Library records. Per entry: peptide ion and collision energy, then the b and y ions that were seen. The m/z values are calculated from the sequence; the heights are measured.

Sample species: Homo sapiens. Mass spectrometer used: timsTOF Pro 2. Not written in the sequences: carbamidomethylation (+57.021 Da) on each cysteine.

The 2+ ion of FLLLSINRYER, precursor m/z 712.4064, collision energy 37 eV
1. mz 261.1598 I 63.9 id b2
2. mz 304.1616 I 41.7 id y2
3. mz 374.2438 I 100.0 id b3
4. mz 467.2249 I 30.6 id y3
5. mz 487.3279 I 69.4 id b4
6. mz 623.3260 I 58.3 id y4

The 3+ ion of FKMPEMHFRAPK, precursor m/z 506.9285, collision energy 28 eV
1. mz 244.1656 I 20.7 id y2
2. mz 276.1707 I 35.1 id b2
3. mz 378.2192 I 59.5 id y6²⁺
4. mz 407.2112 I 24.3 id b3
5. mz 443.7394 I 26.1 id y7²⁺
6. mz 471.3038 I 9.9 id y4
7. mz 508.2607 I 40.6 id y8²⁺
8. mz 556.7871 I 100.0 id y9²⁺
9. mz 618.3722 I 41.4 id y5
10. mz 622.3074 I 54.9 id y10²⁺
11. mz 755.4311 I 34.2 id y6
12. mz 764.3470 I 24.3 id b6
13. mz 886.4716 I 23.4 id y7
14. mz 1015.5142 I 19.8 id y8
15. mz 1112.5670 I 10.8 id y9

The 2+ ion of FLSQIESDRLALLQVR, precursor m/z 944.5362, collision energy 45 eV
1. mz 402.2459 I 96.5 id y3
2. mz 476.2504 I 34.5 id b4
3. mz 699.4512 I 68.9 id y6
4. mz 812.5353 I 37.9 id y7
5. mz 968.6364 I 100.0 id y8

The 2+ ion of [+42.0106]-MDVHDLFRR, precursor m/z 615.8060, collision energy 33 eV
1. mz 174.0583 I 58.4 id b1
2. mz 289.0853 I 81.8 id b2
3. mz 388.1537 I 26.0 id b3
4. mz 478.2885 I 53.2 id y3
5. mz 525.2126 I 71.4 id b4
6. mz 591.3726 I 100.0 id y4
7. mz 640.2396 I 48.0 id b5
8. mz 706.3995 I 53.2 id y5
9. mz 753.3236 I 94.8 id b6
10. mz 843.4584 I 49.3 id y6
11. mz 1056.4932 I 28.6 id b8

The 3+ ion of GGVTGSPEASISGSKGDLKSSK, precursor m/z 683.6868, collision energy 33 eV
1. mz 315.1663 I 55.6 id b4
2. mz 321.1768 I 18.5 id y3
3. mz 562.3559 I 62.9 id y5
4. mz 647.3541 I 44.4 id y13²⁺
5. mz 682.8726 I 27.1 id y14²⁺
6. mz 685.3151 I 27.1 id b8
7. mz 734.4043 I 12.3 id y7
8. mz 747.3939 I 70.4 id y15²⁺
9. mz 795.9203 I 66.7 id y16²⁺
10. mz 839.4363 I 88.9 id y17²⁺
11. mz 843.3843 I 48.1 id b10
12. mz 862.4993 I 16.1 id y8
13. mz 867.9471 I 100.0 id y18²⁺
14. mz 918.4709 I 93.8 id y19²⁺
15. mz 949.5313 I 13.6 id y9
16. mz 1006.5527 I 51.9 id y10
17. mz 1093.5847 I 14.8 id y11
18. mz 1293.7009 I 27.1 id y13

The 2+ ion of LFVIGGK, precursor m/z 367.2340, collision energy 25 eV
1. mz 261.1598 I 26.8 id b2
2. mz 374.2398 I 31.3 id y4
3. mz 473.3082 I 100.0 id y5
4. mz 473.3122 I 60.1 id b4
5. mz 620.3766 I 69.2 id y6

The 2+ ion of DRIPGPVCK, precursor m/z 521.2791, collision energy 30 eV
1. mz 307.1435 I 55.7 id y2
2. mz 385.2194 I 100.0 id b3
3. mz 503.2646 I 46.8 id y4
4. mz 539.2936 I 65.8 id b5
5. mz 657.3389 I 97.5 id y6
6. mz 735.4148 I 70.9 id b7
7. mz 770.4229 I 39.2 id y7
8. mz 895.4454 I 31.6 id b8

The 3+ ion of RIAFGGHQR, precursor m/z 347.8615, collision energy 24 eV
1. mz 341.2296 I 100.0 id b3
2. mz 497.2579 I 12.8 id y4
3. mz 545.3195 I 29.5 id b5
4. mz 554.2794 I 50.0 id y5
5. mz 602.3409 I 39.7 id b6

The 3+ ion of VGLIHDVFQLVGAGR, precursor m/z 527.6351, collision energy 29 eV
1. mz 303.1775 I 4.6 id y3
2. mz 360.1990 I 100.0 id y4
3. mz 441.2476 I 17.8 id b8²⁺
4. mz 459.2674 I 31.1 id y5
5. mz 505.2769 I 6.4 id b9²⁺
6. mz 561.8190 I 40.2 id b10²⁺
7. mz 572.3515 I 30.6 id y6
8. mz 599.8200 I 10.5 id y11²⁺
9. mz 635.3511 I 27.9 id b6
10. mz 700.4100 I 4.6 id y7
11. mz 734.4196 I 22.4 id b7
12. mz 881.4880 I 17.3 id b8
13. mz 946.5469 I 18.7 id y9
14. mz 1009.5466 I 28.3 id b9
15. mz 1122.6306 I 5.9 id b10

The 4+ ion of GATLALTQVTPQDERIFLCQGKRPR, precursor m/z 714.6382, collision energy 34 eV
1. mz 343.1976 I 88.0 id b4
2. mz 414.2347 I 14.9 id b5
3. mz 527.3188 I 82.1 id b6
4. mz 556.3678 I 40.3 id y4
5. mz 613.3893 I 64.2 id y5
6. mz 637.8611 I 71.6 id y10²⁺
7. mz 715.9117 I 100.0 id y11²⁺
8. mz 756.4250 I 34.3 id b8
9. mz 780.4330 I 34.3 id y12²⁺
10. mz 837.9465 I 40.3 id y13²⁺
11. mz 855.4935 I 52.2 id b9
12. mz 901.4785 I 55.2 id y7
13. mz 921.4915 I 35.8 id b17²⁺
14. mz 950.5021 I 40.3 id y15²⁺
15. mz 1001.0260 I 77.6 id y16²⁺
16. mz 1050.5602 I 86.6 id y17²⁺

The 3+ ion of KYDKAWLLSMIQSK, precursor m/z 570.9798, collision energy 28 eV
1. mz 362.2034 I 15.9 id y3
2. mz 453.2476 I 75.3 id b7²⁺
3. mz 475.2875 I 47.8 id y4
4. mz 535.2875 I 14.5 id b4
5. mz 553.3074 I 36.2 id y9²⁺
6. mz 606.3246 I 37.7 id b5
7. mz 606.3279 I 71.0 id y5
8. mz 652.8734 I 15.9 id y11²⁺
9. mz 675.3679 I 100.0 id b11²⁺
10. mz 693.3600 I 73.9 id y6
11. mz 710.3868 I 14.5 id y12²⁺
12. mz 792.4039 I 17.4 id b6
13. mz 806.4440 I 36.2 id y7
14. mz 905.4880 I 33.3 id b7
15. mz 1018.5720 I 34.8 id b8
16. mz 1236.6445 I 58.0 id b10

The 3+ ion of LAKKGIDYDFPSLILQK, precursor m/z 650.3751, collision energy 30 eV
1. mz 275.1714 I 43.8 id y2
2. mz 363.7291 I 74.3 id b7²⁺
3. mz 388.2554 I 35.2 id y3
4. mz 399.7578 I 52.4 id y7²⁺
5. mz 473.2920 I 28.6 id y8²⁺
6. mz 498.3398 I 36.2 id b5
7. mz 501.3395 I 11.4 id y4
8. mz 502.7742 I 100.0 id b9²⁺
9. mz 576.3084 I 52.4 id b10²⁺
10. mz 611.4239 I 20.9 id b6
11. mz 612.3372 I 9.5 id y10²⁺
12. mz 614.4236 I 39.0 id y5
13. mz 624.8348 I 51.4 id b11²⁺
14. mz 668.3508 I 21.9 id b12²⁺
15. mz 701.4556 I 11.4 id y6
16. mz 798.5084 I 88.6 id y7
17. mz 837.9769 I 23.8 id b15²⁺
18. mz 882.9984 I 66.7 id y15²⁺
19. mz 945.5768 I 11.4 id y8
20. mz 1004.5411 I 38.1 id b9
21. mz 1060.6038 I 34.3 id y9
22. mz 1151.6095 I 21.9 id b10

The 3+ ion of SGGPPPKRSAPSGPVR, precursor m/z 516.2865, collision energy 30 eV
1. mz 371.2401 I 12.4 id y3
2. mz 428.2616 I 10.9 id y4
3. mz 432.7379 I 24.9 id b9²⁺
4. mz 463.7620 I 20.9 id y9²⁺
5. mz 493.2405 I 11.4 id b6
6. mz 515.2936 I 21.9 id y5
7. mz 516.7829 I 10.9 id b11²⁺
8. mz 527.8094 I 22.9 id y10²⁺
9. mz 576.3358 I 64.2 id y11²⁺
10. mz 588.8096 I 21.4 id b13²⁺
11. mz 612.3464 I 100.0 id y6
12. mz 624.8622 I 97.5 id y12²⁺
13. mz 673.3886 I 34.8 id y13²⁺
14. mz 683.3835 I 10.9 id y7
15. mz 701.8993 I 43.3 id y14²⁺
16. mz 730.4100 I 24.9 id y15²⁺
17. mz 770.4155 I 28.4 id y8

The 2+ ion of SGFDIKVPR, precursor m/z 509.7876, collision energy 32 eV
1. mz 272.1717 I 16.2 id y2
2. mz 292.1292 I 19.3 id b3
3. mz 371.2401 I 24.9 id y3
4. mz 407.1561 I 56.3 id b4
5. mz 499.3351 I 100.0 id y4
6. mz 612.4191 I 72.1 id y5
7. mz 727.4461 I 66.0 id y6
8. mz 747.4036 I 14.7 id b7
9. mz 874.5145 I 5.6 id y7
10. mz 931.5359 I 32.5 id y8